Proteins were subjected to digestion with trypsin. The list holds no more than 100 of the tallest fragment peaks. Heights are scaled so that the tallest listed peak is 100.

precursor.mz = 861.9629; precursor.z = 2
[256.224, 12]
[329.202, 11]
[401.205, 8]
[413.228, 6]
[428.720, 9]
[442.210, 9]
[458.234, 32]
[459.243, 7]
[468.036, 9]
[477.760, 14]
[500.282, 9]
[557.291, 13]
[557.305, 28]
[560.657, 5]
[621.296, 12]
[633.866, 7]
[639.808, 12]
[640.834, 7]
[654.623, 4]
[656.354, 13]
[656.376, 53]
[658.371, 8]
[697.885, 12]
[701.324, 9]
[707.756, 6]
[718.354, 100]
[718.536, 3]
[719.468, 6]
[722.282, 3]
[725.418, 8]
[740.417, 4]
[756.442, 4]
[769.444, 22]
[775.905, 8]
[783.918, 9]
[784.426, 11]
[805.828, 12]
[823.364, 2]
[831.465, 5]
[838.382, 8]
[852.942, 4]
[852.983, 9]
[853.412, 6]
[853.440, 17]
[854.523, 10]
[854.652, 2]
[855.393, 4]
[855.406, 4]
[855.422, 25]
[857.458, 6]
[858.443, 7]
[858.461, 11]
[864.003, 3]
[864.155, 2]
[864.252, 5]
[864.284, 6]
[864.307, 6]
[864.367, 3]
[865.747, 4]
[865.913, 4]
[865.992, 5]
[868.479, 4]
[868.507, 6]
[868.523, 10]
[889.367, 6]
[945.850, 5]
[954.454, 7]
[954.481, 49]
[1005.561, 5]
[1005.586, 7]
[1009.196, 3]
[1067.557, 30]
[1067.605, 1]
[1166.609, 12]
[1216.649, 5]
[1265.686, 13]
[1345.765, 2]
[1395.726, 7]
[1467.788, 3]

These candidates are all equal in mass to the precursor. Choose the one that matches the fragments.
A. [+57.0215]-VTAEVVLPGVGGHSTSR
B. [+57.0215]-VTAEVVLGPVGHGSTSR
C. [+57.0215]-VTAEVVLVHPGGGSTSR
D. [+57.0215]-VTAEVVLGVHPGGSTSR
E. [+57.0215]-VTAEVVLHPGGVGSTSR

Option C, [+57.0215]-VTAEVVLVHPGGGSTSR.

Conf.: high
Fragment annotation: 621.296 = y7+; 718.354 = y8+; 855.406 = y9+; 954.481 = y10+; 1067.557 = y11+; 1166.609 = y12+; 1265.686 = y13+; 697.885 = y14++; 783.918 = y16++; 557.291 = b5+; 656.354 = b6+; 769.444 = b7+; 868.507 = b8+; 1005.561 = b9+; 1216.649 = b12+; 701.324 = y8-NH3+; 838.382 = y9-NH3+; 852.942 = p-H2O++; 853.440 = p-NH3++; 401.205 = internal-TAEV; 784.426 = y16++ M+1